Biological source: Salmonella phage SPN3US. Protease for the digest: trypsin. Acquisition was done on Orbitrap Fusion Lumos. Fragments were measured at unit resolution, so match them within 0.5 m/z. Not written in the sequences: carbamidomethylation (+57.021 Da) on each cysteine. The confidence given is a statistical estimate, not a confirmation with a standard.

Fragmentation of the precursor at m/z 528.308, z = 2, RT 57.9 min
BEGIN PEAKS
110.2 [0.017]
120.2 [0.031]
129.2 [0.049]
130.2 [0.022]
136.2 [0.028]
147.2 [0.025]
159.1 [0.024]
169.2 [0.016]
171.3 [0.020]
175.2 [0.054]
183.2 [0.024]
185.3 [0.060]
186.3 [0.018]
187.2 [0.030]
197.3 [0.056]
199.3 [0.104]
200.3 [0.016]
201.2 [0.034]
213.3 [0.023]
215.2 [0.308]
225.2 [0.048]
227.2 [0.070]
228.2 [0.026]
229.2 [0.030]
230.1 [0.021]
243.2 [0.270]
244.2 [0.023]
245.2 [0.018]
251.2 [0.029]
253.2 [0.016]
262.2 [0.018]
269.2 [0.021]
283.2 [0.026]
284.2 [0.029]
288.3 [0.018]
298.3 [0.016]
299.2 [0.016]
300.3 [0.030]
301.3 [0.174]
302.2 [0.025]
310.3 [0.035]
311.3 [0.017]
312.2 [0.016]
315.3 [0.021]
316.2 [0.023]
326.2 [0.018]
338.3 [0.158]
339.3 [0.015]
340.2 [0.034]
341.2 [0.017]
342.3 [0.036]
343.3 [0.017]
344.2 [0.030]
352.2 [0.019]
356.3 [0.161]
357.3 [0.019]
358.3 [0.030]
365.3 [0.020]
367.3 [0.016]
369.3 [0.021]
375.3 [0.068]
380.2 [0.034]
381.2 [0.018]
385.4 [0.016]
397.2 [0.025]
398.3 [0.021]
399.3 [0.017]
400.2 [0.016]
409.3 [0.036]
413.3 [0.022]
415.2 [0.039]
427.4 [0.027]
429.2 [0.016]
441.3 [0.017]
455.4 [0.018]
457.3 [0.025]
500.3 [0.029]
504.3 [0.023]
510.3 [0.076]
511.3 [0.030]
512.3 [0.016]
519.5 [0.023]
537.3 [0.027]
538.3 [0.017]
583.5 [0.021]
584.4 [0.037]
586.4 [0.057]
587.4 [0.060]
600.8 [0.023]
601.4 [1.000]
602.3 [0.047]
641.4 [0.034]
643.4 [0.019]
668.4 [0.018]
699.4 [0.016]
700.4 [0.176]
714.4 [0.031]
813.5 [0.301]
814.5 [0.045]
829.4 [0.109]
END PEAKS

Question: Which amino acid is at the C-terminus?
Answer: Arginine (R)

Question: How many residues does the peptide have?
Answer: Length: 9 residues.

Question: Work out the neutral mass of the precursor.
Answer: Neutral mass: 1054.601 Da; formula: (m/z − 1.00728) × 2.

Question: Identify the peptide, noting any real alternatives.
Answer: EILVPEISR (near certain)

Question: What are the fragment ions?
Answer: 601.4 y5 | 215.2 a2 | 813.5 y7 | 243.2 b2 | 700.4 y6 | 301.3 y5 2+ | 356.3 b3 | 338.3 b3-H2O | 375.3 y3 | 175.2 y1 | 225.2 b2-H2O | 602.3 y5 M+1 | 814.5 y7 M+1 | 358.3 y3-NH3 | 427.4 a4 | 504.3 y4